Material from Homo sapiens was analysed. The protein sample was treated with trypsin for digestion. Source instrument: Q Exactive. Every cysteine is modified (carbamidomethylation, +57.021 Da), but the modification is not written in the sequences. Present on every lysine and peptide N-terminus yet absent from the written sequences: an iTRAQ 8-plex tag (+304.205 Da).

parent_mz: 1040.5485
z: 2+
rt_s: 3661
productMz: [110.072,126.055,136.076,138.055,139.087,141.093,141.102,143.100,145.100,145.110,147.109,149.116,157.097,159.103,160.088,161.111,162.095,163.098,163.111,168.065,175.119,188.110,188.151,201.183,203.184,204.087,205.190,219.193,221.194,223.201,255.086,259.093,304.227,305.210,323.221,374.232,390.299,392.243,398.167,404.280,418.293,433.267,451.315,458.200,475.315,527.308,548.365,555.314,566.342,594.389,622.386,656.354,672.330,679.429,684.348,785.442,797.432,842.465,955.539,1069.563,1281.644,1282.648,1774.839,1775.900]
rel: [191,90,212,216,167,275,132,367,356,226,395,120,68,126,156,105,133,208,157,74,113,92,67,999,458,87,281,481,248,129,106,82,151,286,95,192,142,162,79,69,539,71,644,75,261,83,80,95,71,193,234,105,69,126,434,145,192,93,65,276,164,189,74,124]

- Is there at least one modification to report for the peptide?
  None to report.

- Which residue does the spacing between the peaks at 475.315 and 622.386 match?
  Between the peaks lies a gap of 147.071, matching phenylalanine (F), for which the residue mass is 147.068.

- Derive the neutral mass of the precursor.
  From (m/z − 1.00728) × 2 we get 2079.082 Da.

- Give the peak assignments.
  136.076 Imm-Y, 305.210 cleaved tag, 390.299 a1, 418.293 b1, 451.315 y1, 475.315 b2, 566.342 y2, 594.389 a3, 622.386 b3, 679.429 y3, 785.442 b4, 842.465 b5

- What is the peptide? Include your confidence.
  LGFYGLDESDLDK (confidence 99%)

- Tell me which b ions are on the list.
  b1, b2, b3, b4 and b5.

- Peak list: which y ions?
  y1, y2 and y3.

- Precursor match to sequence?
  Calc. m/z 1040.5566, error -7.7 ppm.